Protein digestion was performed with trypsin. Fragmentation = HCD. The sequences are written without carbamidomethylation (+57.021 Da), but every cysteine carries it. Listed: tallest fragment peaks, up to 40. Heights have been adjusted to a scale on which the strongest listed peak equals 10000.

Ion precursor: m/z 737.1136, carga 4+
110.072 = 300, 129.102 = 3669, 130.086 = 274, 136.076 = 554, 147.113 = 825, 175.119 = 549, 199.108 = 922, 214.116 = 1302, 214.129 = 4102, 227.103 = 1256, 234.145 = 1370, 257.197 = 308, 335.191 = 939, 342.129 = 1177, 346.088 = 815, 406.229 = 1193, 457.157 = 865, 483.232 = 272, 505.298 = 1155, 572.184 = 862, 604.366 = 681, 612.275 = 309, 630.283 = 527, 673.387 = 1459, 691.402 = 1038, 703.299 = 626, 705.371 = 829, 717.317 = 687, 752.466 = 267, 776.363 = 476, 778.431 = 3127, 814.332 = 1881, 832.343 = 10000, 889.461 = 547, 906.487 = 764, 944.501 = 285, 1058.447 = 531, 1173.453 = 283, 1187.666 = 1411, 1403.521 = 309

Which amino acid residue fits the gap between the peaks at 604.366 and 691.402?
They sit 87.036 apart, and that matches serine (S) (residue mass 87.032).

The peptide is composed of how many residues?
Residues: 27.

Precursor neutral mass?
A neutral mass of 2944.425 Da follows from (m/z − 1.00728) × 4.

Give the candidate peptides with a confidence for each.
ESRQESDPEDDDVKKPALQSSVVATSK (very strong, 99%)

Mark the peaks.
129.102	y1-H2O
130.086	y1-NH3
147.113	y1
199.108	internal PE-CO
227.103	internal PE
234.145	y2
257.197	internal KK
335.191	y3
342.129	internal DPE
346.088	internal DDD
406.229	y4
457.157	internal DPED
483.232	b4-H2O
505.298	y5
572.184	internal PEDDD
604.366	y6
612.275	b5-H2O
630.283	b5
673.387	y7-H2O
691.402	y7
705.371	y20(3+)
717.317	b6
778.431	y8
814.332	b7-H2O
832.343	b7
889.461	y9-NH3
906.487	y9
944.501	y18(2+)
1058.447	b9
1187.666	y12
1403.521	b12

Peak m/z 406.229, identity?
Peak m/z 406.229 -> y4: the last 4 residues (ATSK), charge 1+.

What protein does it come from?
Pinin (PNN, Q9H307, Homo sapiens), residues 95 to 121.